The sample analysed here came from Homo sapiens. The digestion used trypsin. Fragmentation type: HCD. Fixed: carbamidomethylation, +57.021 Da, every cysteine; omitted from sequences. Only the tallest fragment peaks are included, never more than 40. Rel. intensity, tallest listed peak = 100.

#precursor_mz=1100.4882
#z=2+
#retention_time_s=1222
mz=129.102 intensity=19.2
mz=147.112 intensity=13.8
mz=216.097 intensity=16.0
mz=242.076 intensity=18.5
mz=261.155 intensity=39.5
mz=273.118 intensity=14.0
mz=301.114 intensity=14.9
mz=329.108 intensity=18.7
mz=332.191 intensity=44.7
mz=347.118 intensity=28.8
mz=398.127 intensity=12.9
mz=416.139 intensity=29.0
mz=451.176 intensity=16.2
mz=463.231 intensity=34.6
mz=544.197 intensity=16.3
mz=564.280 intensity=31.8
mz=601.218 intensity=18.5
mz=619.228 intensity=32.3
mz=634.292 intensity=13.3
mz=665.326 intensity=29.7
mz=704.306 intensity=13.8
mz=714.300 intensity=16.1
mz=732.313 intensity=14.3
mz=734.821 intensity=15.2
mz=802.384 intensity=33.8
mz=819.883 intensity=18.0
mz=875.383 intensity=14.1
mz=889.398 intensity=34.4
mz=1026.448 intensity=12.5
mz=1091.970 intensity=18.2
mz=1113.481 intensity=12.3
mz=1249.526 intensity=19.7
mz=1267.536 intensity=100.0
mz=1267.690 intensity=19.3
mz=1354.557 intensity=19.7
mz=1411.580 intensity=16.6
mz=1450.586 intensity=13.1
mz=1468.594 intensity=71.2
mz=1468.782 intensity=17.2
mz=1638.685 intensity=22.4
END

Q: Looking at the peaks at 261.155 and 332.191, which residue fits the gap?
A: The gap equals 71.036 and corresponds to alanine (A), which has a residue mass of 71.037.

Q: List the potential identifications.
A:
* N(deam)SGSSQGLGGSPGSHSHTTMANK - 99%

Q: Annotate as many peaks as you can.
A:
y_3	332.19
y_2	261.16
y_4	463.23
y_7	802.38
b_7	619.23
y_5	564.28
y_6	665.33
b_5-H2O	416.14
b_4	347.12
y_1-H2O	129.10
b_4-H2O	329.11
b_7-H2O	601.22
b_3-H2O	242.08
parent-NH3^2	1091.97
y_17^2	819.88
b_6-H2O	544.20
b_8-H2O	714.30
SQ internal	216.10
b_8	732.31
SQG internal	273.12
y_1	147.11
y_12^2	634.29

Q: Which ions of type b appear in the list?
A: b4, b7 and b8.

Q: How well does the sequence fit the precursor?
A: From the calculated m/z, 1100.4878, an error of +0.4 ppm follows.

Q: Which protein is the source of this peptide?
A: Bargin (BARGIN, Q6ZT62), residues 173 to 195; number of other genes with the same peptide: 1.

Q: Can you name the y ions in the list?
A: y1, y2, y3, y4, y5, y6, y7, y12 and y17.